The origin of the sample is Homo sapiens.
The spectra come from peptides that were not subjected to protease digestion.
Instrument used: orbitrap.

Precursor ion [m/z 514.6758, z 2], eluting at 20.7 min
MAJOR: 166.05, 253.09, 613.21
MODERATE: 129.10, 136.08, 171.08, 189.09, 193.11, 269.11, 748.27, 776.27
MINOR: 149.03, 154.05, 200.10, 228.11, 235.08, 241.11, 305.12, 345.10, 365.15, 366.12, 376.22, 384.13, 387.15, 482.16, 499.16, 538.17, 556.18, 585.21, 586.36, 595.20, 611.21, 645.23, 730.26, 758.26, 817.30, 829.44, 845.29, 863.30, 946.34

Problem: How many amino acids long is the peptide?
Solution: It has 9 residues.

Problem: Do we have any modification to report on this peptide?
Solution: Yes, record oxidation on M9.

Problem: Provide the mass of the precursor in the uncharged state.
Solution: 1027.337 Da [(m/z − 1.00728) × 2].

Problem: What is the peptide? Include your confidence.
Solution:
#1 HMDDGGYSM[Oxidation] (confidence 99%)

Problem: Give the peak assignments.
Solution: 136.08 Y immonium, 166.05 y1, 189.09 y2-CH4SO, 235.08 y2-H2O, 241.11 a2, 253.09 y2, 269.11 b2, 345.10 internal DDGG, 365.15 internal GGYS, 366.12 b3-H2O, 384.13 b3, 499.16 b4, 538.17 b5-H2O, 556.18 b5, 585.21 a6, 595.20 b6-H2O, 613.21 b6, 748.27 a7, 758.26 b7-H2O, 776.27 b7, 845.29 b8-H2O, 863.30 b8

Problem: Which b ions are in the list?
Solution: b2, b3, b4, b5, b6, b7 and b8.